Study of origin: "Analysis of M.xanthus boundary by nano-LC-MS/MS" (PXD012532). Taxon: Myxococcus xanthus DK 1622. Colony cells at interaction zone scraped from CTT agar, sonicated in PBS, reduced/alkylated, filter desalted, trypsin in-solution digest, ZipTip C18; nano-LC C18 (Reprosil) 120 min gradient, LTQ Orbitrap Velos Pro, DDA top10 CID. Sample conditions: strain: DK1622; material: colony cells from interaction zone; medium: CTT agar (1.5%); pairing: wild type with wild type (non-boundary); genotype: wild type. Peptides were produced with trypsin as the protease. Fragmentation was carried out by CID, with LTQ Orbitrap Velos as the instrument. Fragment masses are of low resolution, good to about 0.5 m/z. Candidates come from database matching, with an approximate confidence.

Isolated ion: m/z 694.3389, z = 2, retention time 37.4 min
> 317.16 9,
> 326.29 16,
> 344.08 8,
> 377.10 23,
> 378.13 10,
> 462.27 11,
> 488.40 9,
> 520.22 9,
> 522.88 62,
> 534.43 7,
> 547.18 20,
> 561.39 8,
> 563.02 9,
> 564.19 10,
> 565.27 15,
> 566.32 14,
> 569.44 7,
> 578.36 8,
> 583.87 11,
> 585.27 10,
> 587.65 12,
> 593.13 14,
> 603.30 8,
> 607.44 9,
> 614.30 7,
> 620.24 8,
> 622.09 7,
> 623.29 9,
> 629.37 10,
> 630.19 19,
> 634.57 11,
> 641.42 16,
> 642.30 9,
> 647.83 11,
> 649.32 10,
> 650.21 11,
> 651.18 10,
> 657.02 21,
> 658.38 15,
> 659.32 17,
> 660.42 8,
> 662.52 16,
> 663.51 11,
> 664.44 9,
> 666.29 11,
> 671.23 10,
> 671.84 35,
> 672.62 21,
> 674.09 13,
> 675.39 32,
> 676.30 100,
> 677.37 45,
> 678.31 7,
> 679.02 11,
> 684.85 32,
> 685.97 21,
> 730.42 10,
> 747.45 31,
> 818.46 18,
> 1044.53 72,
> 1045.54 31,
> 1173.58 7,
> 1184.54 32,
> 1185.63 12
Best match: LTEPEAGSDAAAQK, probability 85%
Modifications: none
Calculated monoisotopic mass: 1386.6627 Da
Matched intensity: 31%
Bond coverage: 6 of 13
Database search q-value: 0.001
From protein: Cyclohexane-1-carbonyl-CoA dehydrogenase (MXAN_3797, Q1D5U4)
Organism: Myxococcus xanthus
Neutral mass: 1386.663 Da
Specificity: one end was not made by the enzyme
Order taken from the database: L1-T2, P4-E5, G7-S8, A10-K14
Annotated peaks: y5 = 488.40, y6 = 603.30, y8 = 747.45, y9 = 818.46, y11 = 1044.53, y11++ = 522.88, y12 = 1173.58, b3 = 344.08, b6 = 641.42, y6-H2O = 585.27, y8-NH3 = 730.42, b3-H2O = 326.29, b6-H2O = 623.29, precursor-H2O++ = 684.85, y11 iso1 = 1045.54